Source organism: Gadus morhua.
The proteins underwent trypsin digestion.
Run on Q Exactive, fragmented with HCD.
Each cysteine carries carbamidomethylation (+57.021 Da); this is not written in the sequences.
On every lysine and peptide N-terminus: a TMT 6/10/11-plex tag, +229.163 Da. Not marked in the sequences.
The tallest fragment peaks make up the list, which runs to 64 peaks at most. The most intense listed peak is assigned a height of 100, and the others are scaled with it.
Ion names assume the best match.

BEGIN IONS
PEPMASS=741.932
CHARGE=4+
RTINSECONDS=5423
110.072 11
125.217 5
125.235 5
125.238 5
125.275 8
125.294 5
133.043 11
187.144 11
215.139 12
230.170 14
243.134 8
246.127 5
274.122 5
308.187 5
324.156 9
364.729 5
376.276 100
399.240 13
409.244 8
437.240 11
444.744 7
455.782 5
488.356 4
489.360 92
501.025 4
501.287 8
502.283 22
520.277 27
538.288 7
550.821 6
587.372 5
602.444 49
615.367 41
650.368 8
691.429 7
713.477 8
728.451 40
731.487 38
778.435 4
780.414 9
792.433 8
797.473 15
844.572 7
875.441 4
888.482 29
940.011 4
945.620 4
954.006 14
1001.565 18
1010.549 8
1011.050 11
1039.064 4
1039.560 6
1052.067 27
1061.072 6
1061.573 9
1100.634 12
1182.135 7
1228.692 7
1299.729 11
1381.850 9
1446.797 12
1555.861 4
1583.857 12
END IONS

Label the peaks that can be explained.
376.28: y1 +K; 489.36: y2 +L; 602.44: y3 +L; 731.49: y4 +E; 844.57: y5 +I; 945.62: y6 +T; 1381.85: y10; 691.43: y10++; 502.28: b3 +GNT; 615.37: b4 +L; 728.45: b5 +I; 888.48: b6 +C; 1001.57: b7 +L; 1100.63: b8 +V; 1228.69: b9 +Q; 1299.73: b10 +A; 1446.80: b11 +F; 1583.86: b12 +H; 792.43: b12++; 954.01: b15++ +PPE; 1010.55: b16++ +I; 1061.07: b17++ +T; 1182.14: b19++ +IE; 713.48: y4-H2O; 1052.07: b17-H2O++; 587.37: a4; 1555.86: a12; 187.14: internal TL-CO; 215.14: internal TL; 243.13: internal EI; 246.13: internal IC-CO; 274.12: internal IC; 324.16: internal PPE; 437.24: internal PPEI; 538.29: internal PPEIT; 110.07: immonium H; 133.04: immonium C(cam); 230.17: cleaved tag; 1011.05: b16++ isotope; 1061.57: b17++ isotope

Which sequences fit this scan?
GNTLICLVQAFHPPEITIELLK, 99%

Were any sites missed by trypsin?
No site was missed.

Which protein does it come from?
Beta-2-microglobulin (B2m-b2, Q9YH63), residues 13 to 34.